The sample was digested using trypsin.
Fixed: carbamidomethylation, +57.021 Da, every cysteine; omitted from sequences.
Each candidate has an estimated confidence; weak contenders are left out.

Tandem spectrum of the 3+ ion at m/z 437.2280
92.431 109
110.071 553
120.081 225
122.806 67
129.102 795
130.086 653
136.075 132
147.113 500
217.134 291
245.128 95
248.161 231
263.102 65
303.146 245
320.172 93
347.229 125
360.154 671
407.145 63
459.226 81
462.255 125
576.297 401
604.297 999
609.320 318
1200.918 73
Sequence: YRFHPFDVTK
Confidence in the match: 0.99
Mods: none | Molecular formula: C63H88N16O15 | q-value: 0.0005 | Source protein: Catalase (katA, P77872) | Location: 273-282 | Species: Helicobacter pylori | Residues whose order the peaks leave open: Y1-R2, F3-H4
Annotation:
604.30: b4
129.10: y1-H2O
360.15: internal-PFD
130.09: y1-NH3
110.07: immonium H
147.11: y1
609.32: y5
217.13: internal-PF-CO
303.15: b2-NH3
248.16: y2
120.08: immonium F
136.08: immonium Y
462.26: y4
347.23: y3
245.13: internal-PF
320.17: b2
459.23: internal-PFDV
263.10: internal-FD